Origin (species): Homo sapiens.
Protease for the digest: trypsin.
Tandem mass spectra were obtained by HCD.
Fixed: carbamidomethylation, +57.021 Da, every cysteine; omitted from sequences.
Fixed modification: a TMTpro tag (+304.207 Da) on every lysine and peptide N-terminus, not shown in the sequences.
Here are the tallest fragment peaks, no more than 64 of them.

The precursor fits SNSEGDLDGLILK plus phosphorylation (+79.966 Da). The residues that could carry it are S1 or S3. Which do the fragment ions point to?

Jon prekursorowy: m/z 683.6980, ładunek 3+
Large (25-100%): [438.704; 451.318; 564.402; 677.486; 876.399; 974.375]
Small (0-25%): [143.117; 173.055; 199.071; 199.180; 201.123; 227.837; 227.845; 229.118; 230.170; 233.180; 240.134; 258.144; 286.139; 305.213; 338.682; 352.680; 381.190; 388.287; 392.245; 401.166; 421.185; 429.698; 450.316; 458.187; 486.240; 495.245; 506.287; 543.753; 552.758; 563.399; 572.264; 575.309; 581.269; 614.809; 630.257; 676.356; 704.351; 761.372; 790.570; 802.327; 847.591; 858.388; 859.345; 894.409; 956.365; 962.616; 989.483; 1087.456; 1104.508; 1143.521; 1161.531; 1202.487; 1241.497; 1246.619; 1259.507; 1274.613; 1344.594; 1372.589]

The modified residue is S3: SNS(ph)EGDLDGLILK. Putting the modification on S3 matches b1 at 392.245 and b2 at 506.287; putting it on S1 does not.

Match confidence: 99%
Labelled peaks: 451.318 -> y1; 564.402 -> y2; 677.486 -> y3; 790.570 -> y4; 847.591 -> y5; 962.616 -> y6; 392.245 -> b1; 506.287 -> b2; 802.327 -> b4; 859.345 -> b5; 974.375 -> b6; 1087.456 -> b7; 1202.487 -> b8; 1259.507 -> b9; 1372.589 -> b10; 575.309 -> b3-H3PO4; 704.351 -> b4-H3PO4; 761.372 -> b5-H3PO4; 876.399 -> b6-H3PO4; 956.365 -> b6-H2O; 989.483 -> b7-H3PO4; 1104.508 -> b8-H3PO4; 1161.531 -> b9-H3PO4; 1241.497 -> b9-H2O; 1274.613 -> b10-H3PO4; 1344.594 -> a10; 173.055 -> int(GD); 201.123 -> int(DL-CO); 229.118 -> int(DL); 286.139 -> int(GDL); 401.166 -> int(GDLD); 305.213 -> tag ion